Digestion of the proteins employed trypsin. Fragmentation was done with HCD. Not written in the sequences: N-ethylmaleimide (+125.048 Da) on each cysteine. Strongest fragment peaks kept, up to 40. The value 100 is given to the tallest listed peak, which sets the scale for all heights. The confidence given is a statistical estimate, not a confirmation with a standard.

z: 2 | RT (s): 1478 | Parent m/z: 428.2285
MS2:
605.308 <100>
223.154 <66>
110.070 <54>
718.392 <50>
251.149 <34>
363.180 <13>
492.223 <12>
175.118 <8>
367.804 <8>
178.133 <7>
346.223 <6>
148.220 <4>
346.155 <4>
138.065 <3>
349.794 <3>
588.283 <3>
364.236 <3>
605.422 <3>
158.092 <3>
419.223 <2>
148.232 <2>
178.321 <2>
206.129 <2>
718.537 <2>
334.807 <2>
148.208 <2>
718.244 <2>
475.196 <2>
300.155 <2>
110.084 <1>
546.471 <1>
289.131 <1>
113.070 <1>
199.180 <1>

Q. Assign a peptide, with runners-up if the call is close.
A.
1. HIIEGMR, 0.99

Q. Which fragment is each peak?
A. y5 = 605.308; a2 = 223.154; H immonium = 110.070; y6 = 718.392; b2 = 251.149; y3 = 363.180; y4 = 492.223; y1 = 175.118; b3-H2O = 346.223; y3-NH3 = 346.155; y5-NH3 = 588.283; b3 = 364.236; y1-NH3 = 158.092; prec-H2O++ = 419.223; y4-NH3 = 475.196; internal IEG = 300.155; y2-NH3 = 289.131

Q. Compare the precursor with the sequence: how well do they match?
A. The calculated m/z is 428.2289, so the error is -0.9 ppm.

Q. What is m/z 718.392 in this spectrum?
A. Assignment for m/z 718.392: y6, i.e. the last 6 residues (IIEGMR), charge 1+.

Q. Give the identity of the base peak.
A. The peak at m/z 605.308 comes from y5, that is, the last 5 residues (IEGMR), charge 1+.